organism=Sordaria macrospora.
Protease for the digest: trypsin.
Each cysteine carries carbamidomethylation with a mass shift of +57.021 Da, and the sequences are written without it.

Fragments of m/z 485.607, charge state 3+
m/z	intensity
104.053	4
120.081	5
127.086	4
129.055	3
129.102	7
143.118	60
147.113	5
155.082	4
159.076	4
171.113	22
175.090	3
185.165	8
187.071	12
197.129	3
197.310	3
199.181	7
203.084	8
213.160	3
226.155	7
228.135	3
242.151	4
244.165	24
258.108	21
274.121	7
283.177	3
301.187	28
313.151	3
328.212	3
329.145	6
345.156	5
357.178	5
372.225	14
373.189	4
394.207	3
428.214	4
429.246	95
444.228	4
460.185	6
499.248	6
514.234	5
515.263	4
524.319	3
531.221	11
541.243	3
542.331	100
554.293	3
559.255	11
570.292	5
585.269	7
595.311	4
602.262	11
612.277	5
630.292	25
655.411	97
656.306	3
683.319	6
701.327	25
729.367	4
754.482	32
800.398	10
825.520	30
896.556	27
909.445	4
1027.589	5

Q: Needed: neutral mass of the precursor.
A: From (m/z − 1.00728) × 3 we get 1453.799 Da.

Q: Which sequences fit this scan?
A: {"AVGEAMAAVILGAGPK": "99%"}

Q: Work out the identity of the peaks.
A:
  104.053 imm. M
  127.086 GP-CO internal
  129.102 y1-H2O
  143.118 a2
  147.113 y1
  155.082 GP internal
  159.076 GE-CO internal
  171.113 b2
  175.090 AM-CO internal
  185.165 VI-CO internal
  187.071 GE internal
  203.084 AM internal
  213.160 VI internal
  226.155 y2-H2O
  228.135 b3
  242.151 AAV internal
  244.165 y2
  258.108 GEA internal
  274.121 AMA internal
  283.177 y3-H2O
  301.187 y3
  328.212 y7^2+
  345.156 AMAA internal
  357.178 b4
  372.225 y4
  373.189 MAAV internal
  428.214 b5
  429.246 y5
  541.243 b6-H2O
  542.331 y6
  559.255 b6
  612.277 b7-H2O
  630.292 b7
  655.411 y7
  683.319 b8-H2O
  701.327 b8
  754.482 y8
  800.398 b9
  825.520 y9
  896.556 y10
  1027.589 y11

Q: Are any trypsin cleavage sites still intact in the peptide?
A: None were missed.

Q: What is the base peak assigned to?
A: m/z: 542.331 | Ion: y6 | Description: the last 6 residues (LGAGPK), charge 1+

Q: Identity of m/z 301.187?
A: The ion y3 accounts for m/z 301.187: the last 3 residues (GPK), charge 1+.